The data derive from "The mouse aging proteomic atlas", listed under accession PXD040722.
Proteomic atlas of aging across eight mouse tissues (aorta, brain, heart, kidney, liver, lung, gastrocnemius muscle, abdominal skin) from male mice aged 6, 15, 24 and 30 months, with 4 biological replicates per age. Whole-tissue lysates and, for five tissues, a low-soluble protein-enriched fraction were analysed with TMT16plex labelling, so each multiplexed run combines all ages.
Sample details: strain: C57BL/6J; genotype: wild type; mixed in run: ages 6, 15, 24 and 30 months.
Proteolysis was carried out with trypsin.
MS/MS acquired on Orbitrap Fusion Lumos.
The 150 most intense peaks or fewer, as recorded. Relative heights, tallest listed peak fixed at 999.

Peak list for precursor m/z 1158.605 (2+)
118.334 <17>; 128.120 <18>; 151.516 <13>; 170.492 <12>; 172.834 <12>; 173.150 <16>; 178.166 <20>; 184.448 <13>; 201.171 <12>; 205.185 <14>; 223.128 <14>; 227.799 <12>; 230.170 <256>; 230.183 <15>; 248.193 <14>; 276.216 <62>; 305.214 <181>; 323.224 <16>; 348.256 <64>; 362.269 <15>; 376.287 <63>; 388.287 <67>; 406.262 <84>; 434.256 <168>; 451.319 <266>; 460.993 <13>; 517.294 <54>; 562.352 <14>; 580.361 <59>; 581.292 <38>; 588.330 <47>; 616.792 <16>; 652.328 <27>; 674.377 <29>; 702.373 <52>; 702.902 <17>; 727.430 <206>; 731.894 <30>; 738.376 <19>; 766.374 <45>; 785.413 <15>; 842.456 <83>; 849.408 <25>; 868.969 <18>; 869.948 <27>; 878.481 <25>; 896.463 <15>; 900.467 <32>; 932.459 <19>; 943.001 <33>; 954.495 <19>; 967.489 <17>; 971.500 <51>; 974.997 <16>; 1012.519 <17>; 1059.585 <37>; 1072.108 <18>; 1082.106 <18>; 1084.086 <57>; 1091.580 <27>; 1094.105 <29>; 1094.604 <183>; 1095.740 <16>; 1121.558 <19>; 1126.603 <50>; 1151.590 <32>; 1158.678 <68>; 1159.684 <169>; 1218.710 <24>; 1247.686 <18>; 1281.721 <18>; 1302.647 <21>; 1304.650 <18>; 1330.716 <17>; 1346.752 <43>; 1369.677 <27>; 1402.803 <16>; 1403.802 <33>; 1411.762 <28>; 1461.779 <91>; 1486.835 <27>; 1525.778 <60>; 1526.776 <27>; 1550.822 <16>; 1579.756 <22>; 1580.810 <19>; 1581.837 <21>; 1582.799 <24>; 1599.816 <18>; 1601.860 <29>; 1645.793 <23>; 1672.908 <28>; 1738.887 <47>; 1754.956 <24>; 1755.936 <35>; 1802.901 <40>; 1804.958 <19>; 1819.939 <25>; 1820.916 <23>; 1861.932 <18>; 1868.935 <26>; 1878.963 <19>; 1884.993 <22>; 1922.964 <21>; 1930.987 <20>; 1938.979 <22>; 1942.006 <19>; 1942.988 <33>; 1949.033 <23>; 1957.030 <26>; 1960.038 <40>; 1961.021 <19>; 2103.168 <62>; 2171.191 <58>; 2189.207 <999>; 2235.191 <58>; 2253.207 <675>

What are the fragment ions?
y1 451.319 | y3 727.430 | tag ion 305.214 | b1 434.256 | a1 406.262 | y4 842.456 | b8-CH4SO 1525.778 | y2 580.361 | b2-CH4SO 517.294 | b4-CH4SO 702.373 | y5 971.500 | p-CH4SO 2+ 1126.603 | b3-CH4SO 588.330 | b4 766.374 | b2 581.292 | y6 1403.802 | b3 652.328 | b8-CH4SO 13C 1526.776 | y7-CH4SO 1486.835 | b5-CH4SO 849.408 | a4 738.376 | y7 1550.822 | y2-H2O 562.352

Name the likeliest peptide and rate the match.
(tmtpro)-EM(ox)ANM(ox)K(tmtpro)EDFEK(tmtpro) (99%)